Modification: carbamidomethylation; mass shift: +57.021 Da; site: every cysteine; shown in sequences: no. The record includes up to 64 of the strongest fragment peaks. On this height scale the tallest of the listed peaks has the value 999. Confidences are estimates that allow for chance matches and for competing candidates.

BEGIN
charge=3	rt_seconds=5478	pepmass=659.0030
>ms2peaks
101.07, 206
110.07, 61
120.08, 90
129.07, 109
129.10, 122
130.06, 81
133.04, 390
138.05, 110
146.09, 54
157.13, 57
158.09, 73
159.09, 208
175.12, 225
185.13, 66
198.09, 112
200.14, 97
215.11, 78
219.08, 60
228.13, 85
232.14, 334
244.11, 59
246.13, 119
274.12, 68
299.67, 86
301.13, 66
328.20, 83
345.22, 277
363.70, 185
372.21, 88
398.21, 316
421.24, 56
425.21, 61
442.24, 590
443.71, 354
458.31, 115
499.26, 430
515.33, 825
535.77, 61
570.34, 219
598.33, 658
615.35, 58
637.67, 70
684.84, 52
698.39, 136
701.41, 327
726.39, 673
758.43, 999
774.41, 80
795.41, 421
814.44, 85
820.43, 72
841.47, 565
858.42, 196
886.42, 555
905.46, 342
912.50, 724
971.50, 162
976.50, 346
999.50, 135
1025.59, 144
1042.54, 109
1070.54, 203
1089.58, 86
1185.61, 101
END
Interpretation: RLGN[Deamidated]GVQCLAM[Oxidation]GWGLLGR, 95%
Molecular formula: C84H139N27O24S2 | Theoretical neutral mass: 1973.9928 Da | Matched intensity: 85% | Backbone bonds with an ion: 14 of 17 | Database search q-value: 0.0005 | From protein: Neutrophil elastase (ELANE, P08246) | Organism: Homo sapiens | Neutral mass: 1973.987 Da
Explained peaks: 175.12: y1 | 232.14: y2 | 345.22: y3 | 458.31: y4 | 515.33: y5 | 701.41: y6 | 758.43: y7 | 905.46: y8 | 976.50: y9 | 1089.58: y10 | 442.24: b4 | 499.26: b5 | 598.33: b6 | 299.67: b6^2 | 726.39: b7 | 363.70: b7^2 | 886.42: b8 | 443.71: b8^2 | 999.50: b9 | 1070.54: b10 | 535.77: b10^2 | 158.09: y1-NH3 | 215.11: y2-NH3 | 328.20: y3-NH3 | 841.47: y8-CH4SO | 912.50: y9-CH4SO | 1025.59: y10-CH4SO | 1185.61: y11-CH4SO | 425.21: b4-NH3 | 570.34: a6 | 698.39: a7 | 858.42: a8 | 971.50: a9 | 1042.54: a10 | 637.67: prec-CH4SO^3 | 157.13: internal-LA-CO | 185.13: internal-LA | 200.14: internal-VQ-CO | 219.08: internal-AM[Oxidation] | 228.13: internal-VQ | 244.11: internal-GW | 246.13: internal-CL-CO | 274.12: internal-CL | 101.07: Q immonium | 133.04: C(cam) immonium | 159.09: W immonium

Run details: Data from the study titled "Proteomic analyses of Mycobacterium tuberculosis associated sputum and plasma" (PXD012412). The study's record names Mycobacterium tuberculosis and Homo sapiens. Sample details: extract: FASP tryptic digest. Protease for the digest: trypsin. Acquired on Q Exactive with HCD.